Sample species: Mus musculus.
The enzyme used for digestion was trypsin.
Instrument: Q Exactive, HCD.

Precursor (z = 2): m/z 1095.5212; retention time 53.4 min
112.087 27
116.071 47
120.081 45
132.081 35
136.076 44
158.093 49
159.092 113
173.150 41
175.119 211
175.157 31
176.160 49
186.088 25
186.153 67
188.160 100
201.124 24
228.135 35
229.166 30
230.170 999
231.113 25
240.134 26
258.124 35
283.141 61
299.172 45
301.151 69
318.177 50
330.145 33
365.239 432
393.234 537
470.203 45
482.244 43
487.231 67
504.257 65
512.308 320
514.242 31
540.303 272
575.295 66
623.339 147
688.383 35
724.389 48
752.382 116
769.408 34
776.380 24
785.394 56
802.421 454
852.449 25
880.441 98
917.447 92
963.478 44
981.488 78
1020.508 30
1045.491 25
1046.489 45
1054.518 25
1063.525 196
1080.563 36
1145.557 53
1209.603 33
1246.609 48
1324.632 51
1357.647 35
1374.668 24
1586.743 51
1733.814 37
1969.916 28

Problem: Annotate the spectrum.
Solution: y1 at 175.119, y2 at 318.177, y3 at 504.257, y4 at 575.295, y5 at 688.383, y6 at 802.421, y7 at 917.447, y8 at 1046.489, y9 at 1145.557, y10 at 1246.609, y11 at 1374.668, b1 at 393.234, b2 at 540.303, b6 at 1045.491, y1-NH3 at 158.093, y2-NH3 at 301.151, y3-NH3 at 487.231, y6-NH3 at 785.394, y11-NH3 at 1357.647, y13-CH4SO at 1586.743, y14-CH4SO at 1733.814, b3-CH4SO at 623.339, b4-CH4SO at 752.382, b5-CH4SO at 880.441, b6-CH4SO at 981.488, b7-CH4SO at 1080.563, b8-CH4SO at 1209.603, b9-CH4SO at 1324.632, a1 at 365.239, a2 at 512.308, parent-CH4SO++ at 1063.525, internal TV at 201.124, internal NL at 228.135, internal AW at 258.124, internal NLA at 299.172, internal WE[Methyl] at 330.145, immonium R-NH3 at 112.087, immonium F at 120.081, immonium Y at 136.076, immonium W at 159.092, intact tag at 230.170

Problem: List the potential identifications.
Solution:
1. [TMT6plex]-YFM[Oxidation]EQTVEDNLAWE[Methyl]R (very likely)

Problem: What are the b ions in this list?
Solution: b1, b2 and b6.

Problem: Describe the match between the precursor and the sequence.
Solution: m/z (calc) = 1095.5224; error = -1.1 ppm.